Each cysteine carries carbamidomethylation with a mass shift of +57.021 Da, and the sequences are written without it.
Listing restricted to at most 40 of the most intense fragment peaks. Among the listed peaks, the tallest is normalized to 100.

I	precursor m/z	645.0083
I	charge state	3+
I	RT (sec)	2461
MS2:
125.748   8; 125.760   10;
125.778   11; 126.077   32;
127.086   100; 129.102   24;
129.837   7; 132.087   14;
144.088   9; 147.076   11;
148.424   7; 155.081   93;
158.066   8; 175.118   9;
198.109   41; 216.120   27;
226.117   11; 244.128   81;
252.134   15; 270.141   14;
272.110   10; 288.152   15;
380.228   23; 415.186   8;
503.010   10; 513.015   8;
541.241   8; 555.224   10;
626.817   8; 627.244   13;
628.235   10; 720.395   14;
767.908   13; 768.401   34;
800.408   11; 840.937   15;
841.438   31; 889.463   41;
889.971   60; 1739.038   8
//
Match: not identified
Measured neutral mass: 1932.003 Da

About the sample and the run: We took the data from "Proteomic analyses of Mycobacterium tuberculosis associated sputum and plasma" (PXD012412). Species listed for the study: Mycobacterium tuberculosis and Homo sapiens. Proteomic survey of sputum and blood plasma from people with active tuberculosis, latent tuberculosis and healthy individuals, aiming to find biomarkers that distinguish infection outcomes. Sample details: extract: FASP tryptic digest. Cleavage enzyme: trypsin. The instrument in this experiment was Q Exactive; ions were fragmented by HCD.